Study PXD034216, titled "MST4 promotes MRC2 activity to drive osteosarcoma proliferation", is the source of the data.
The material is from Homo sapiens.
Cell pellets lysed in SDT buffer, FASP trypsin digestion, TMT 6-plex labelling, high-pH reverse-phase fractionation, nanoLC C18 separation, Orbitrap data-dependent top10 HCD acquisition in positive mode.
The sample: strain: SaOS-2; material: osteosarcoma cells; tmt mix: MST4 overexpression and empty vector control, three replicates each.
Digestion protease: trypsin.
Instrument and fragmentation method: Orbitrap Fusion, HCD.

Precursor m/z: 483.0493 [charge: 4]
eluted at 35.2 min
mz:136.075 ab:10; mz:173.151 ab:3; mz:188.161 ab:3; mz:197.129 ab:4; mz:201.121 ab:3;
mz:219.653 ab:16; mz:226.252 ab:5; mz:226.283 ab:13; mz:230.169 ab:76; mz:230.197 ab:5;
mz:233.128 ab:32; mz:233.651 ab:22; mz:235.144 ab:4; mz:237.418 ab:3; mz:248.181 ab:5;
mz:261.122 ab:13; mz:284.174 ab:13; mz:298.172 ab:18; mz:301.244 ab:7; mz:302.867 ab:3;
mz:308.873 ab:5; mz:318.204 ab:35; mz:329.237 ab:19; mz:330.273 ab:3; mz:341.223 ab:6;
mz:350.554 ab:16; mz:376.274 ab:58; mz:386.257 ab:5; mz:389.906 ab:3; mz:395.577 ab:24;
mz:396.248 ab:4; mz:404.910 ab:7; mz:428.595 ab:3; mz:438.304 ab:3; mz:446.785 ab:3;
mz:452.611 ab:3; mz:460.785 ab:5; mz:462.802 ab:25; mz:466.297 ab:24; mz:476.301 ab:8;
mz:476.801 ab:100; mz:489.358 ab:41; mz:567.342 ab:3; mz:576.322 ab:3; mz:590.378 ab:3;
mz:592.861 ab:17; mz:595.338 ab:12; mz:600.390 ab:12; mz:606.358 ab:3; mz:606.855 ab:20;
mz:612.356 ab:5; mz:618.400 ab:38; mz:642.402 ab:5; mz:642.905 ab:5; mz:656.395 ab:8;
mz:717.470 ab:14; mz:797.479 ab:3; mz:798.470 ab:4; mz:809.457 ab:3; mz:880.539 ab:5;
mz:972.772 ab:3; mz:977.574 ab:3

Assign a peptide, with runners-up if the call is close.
{"[+229.1629]-VHEK[+229.1629]PYVELK[+229.1629]": 0.99}

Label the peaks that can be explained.
  136.075 imm. Y
  230.169 intact tag
  233.128 int(PY-CO)
  233.651 b2++
  261.122 int(PY)
  298.172 b3++
  301.244 a1
  318.204 b4+++
  329.237 b1
  350.554 b5+++
  376.274 y1
  404.910 b6+++
  438.304 a2
  466.297 b2
  476.801 b4++
  489.358 y2
  567.342 a3
  595.338 b3
  600.390 y3-H2O
  606.855 b6++
  618.400 y3
  656.395 b7++
  717.470 y4
  880.539 y5